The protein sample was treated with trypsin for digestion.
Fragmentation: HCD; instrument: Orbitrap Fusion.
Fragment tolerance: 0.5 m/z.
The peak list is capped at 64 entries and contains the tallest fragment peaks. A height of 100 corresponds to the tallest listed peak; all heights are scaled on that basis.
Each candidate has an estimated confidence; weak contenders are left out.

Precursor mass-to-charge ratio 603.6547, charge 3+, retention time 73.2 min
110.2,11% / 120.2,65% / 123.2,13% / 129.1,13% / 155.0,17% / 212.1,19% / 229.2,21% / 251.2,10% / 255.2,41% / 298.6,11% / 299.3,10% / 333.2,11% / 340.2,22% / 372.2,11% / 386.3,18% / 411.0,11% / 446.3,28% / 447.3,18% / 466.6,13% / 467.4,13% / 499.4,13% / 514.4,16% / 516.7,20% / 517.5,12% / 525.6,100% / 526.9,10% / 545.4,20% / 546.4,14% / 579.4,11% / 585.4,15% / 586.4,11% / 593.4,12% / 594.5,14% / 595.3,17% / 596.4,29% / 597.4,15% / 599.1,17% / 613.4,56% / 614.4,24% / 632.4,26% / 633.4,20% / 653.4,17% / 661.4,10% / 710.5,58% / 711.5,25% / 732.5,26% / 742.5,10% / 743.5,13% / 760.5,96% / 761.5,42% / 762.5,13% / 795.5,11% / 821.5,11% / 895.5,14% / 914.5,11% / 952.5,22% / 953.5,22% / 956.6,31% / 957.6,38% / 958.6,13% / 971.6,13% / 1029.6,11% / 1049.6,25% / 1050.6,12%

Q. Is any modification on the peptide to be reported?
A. No modifications to list.

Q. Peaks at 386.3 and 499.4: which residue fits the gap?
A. Difference 113.1, in line with leucine or isoleucine (L/I) (residue mass 113.1).

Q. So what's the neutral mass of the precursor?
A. From (m/z − 1.00728) × 3 we get 1807.942 Da.

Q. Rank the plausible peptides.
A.
1) KLNSAVFPGGQGGPLMHV - very high, 99%

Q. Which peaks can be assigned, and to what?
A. imm(H) 110.2, imm(F) 120.2, y2 255.2, y3 386.3, y4 499.4, b5 514.4, y11 2+ 525.6, a6 585.4, y5 596.4, y5 iso1 597.4, b6 613.4, b6 iso1 614.4, y6 653.4, y7 710.5, y7 iso1 711.5, a7 732.5, b7-H2O 742.5, b7-NH3 743.5, b7 760.5, b7 iso1 761.5, y8-NH3 821.5, y9 895.5, b9 914.5, y10 952.5, b10 971.6, y11 1049.6, y11 iso1 1050.6